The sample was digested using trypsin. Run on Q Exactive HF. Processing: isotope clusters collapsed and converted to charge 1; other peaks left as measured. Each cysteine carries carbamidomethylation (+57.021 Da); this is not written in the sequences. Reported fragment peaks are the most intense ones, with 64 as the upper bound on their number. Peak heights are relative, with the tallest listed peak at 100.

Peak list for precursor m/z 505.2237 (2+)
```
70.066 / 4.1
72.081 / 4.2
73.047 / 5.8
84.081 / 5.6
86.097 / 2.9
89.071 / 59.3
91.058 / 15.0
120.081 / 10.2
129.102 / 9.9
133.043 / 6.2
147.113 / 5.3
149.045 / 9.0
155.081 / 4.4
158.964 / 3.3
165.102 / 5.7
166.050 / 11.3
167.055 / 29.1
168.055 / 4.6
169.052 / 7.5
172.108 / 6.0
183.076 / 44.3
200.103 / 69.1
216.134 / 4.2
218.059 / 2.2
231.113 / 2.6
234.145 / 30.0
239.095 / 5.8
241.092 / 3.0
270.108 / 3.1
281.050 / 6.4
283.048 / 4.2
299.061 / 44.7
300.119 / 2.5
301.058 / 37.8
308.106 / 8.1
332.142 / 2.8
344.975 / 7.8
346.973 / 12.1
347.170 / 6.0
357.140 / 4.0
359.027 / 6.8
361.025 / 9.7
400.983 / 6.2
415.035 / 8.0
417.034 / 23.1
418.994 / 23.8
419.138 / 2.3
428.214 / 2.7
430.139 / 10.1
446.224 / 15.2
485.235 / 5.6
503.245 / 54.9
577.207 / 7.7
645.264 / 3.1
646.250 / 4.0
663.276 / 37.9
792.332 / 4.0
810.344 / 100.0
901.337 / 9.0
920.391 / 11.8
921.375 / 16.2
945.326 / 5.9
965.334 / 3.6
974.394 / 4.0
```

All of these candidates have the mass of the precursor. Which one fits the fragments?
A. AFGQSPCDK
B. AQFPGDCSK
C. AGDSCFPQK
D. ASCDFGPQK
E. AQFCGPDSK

It's E: AQFCGPDSK.

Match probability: 0.99
Peak annotations: 70.07 -> immonium P, 84.08 -> immonium K-NH3, 120.08 -> immonium F, 129.10 -> y1-H2O, 133.04 -> immonium C(cam), 147.11 -> y1, 155.08 -> GP internal, 172.11 -> a2, 183.08 -> b2-NH3, 200.10 -> b2, 216.13 -> y2-H2O, 218.06 -> CG internal, 234.15 -> y2, 270.11 -> GPD internal, 300.12 -> PDS internal, 308.11 -> FC internal, 332.14 -> y6 2+, 347.17 -> b3, 357.14 -> GPDS internal, 428.21 -> y4-H2O, 430.14 -> CGPD internal, 446.22 -> y4, 485.24 -> y5-H2O, 503.25 -> y5, 645.26 -> y6-H2O, 646.25 -> y6-NH3, 663.28 -> y6, 792.33 -> y7-H2O, 810.34 -> y7, 920.39 -> y8-H2O, 921.38 -> y8-NH3